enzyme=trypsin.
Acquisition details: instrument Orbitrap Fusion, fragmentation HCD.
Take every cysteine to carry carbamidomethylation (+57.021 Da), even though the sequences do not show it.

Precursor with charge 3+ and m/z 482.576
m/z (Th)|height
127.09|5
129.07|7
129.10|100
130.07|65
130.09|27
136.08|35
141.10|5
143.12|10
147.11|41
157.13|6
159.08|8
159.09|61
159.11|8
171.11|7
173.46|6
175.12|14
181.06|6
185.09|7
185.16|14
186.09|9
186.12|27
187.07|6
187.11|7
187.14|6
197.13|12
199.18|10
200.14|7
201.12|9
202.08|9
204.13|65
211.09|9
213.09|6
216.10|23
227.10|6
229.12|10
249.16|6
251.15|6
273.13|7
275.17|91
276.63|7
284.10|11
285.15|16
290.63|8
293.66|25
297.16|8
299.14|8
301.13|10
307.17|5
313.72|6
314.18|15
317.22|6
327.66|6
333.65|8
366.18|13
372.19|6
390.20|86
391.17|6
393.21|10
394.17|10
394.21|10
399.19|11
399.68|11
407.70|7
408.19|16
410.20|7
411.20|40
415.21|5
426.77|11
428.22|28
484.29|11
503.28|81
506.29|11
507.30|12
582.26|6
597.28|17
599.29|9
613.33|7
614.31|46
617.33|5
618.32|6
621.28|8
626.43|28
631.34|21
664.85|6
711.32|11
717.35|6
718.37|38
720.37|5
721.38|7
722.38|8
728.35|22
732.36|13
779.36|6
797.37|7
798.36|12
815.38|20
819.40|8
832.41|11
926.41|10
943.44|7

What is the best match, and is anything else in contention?
KGQNWNSQIDAGK
P(correct): 0.99

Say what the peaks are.
129.10: y1-H2O | 275.17: y3 | 390.20: y4 | 503.28: y5 | 204.13: y2 | 159.09: imm(W) | 614.31: b5 | 147.11: y1 | 411.20: b4-NH3 | 718.37: y7 | 428.22: b4 | 130.09: y1-NH3 | 186.12: b2 | 216.10: internal SQ | 728.35: b6 | 631.34: y6 | 815.38: b7 | 597.28: b5-NH3 | 408.19: b7++ | 314.18: b3 | 798.36: b7-NH3 | 832.41: y8 | 399.68: b7-NH3++ | 711.32: b6-NH3 | 399.19: b7-H2O++ | 301.13: internal NW | 229.12: internal ID | 926.41: b8-NH3 | 201.12: internal ID-CO | 186.09: internal GQ | 202.08: internal NS | 297.16: b3-NH3 | 299.14: b5-NH3++ | 159.08: internal DA-CO | 273.13: internal NW-CO | 613.33: y6-H2O | 797.37: b7-H2O | 407.70: y8-H2O++ | 187.11: y2-NH3 | 129.07: internal AG | 943.44: b8 | 372.19: y4-H2O | 187.07: internal DA | 307.17: y6-H2O++